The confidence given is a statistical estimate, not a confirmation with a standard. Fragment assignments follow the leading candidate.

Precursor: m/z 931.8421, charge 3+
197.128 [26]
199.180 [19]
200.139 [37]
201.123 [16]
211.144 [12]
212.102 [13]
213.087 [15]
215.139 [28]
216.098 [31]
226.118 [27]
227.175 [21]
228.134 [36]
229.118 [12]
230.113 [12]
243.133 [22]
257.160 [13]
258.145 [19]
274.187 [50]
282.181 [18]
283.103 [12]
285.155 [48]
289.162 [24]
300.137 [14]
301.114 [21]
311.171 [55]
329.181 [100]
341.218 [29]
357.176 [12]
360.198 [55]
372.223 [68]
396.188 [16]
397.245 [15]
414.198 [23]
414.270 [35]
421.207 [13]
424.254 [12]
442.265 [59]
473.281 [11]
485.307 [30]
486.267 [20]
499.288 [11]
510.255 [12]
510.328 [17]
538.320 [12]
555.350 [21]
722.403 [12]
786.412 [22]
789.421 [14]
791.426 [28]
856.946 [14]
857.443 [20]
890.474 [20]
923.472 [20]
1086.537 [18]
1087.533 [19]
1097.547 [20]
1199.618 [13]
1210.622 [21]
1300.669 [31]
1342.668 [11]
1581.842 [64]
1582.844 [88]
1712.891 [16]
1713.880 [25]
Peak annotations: 372.223: y3 +PQK; 485.307: y4 +L; 786.412: y6 +WD; 923.472: y7 +H; 1086.537: y8 +Y; 1199.618: y9 +L; 1300.669: y10 +T; 1581.842: y13 +PAI; 791.426: y13++; 1712.891: y14 +M; 856.946: y14++; 215.139: b2 +LT; 329.181: b3 +N; 442.265: b4 +L; 555.350: b5 +L; 257.160: y2-H2O; 258.145: y2-NH3; 197.128: b2-H2O; 311.171: b3-H2O; 424.254: b4-H2O; 538.320: b5-NH3; 414.270: a4; 282.181: int. PAI; 283.103: int. ENG-H2O; 285.155: int. NGI; 300.137: int. MPA; 301.114: int. ENG; 341.218: int. NLL; 357.176: int. LEN; 414.198: int. LENG; 857.443: y14++ M+1; 1087.533: y8 M+1; 1582.844: y13 M+1; 1713.880: y14 M+1
ID: LTNLLLENGIMPAITLYHWDLPQK
Reliability: 0.99
Mods: none | Chemical formula: C130H205N31O35S | Calculated mass: 2792.4935 Da | Error: +3.9 ppm | Cleavages seen: 13 of 23 | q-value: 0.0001 | Neutral mass: 2792.504 Da | Order taken from the database: L1-T2, L6-I10, P12-I14, W19-D20, P22-K24

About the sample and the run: Experimental condition: organism: SEM1b microbial consortium (Ruminiclostridium thermocellum, Coprothermobacter proteolyticus, Methanothermobacter thermautotrophicus and others); material: cells from culture; medium: spruce cellulose medium; time: 18 h. Proteins were proteolysed with trypsin. Spectra were recorded on Q Exactive using HCD fragmentation.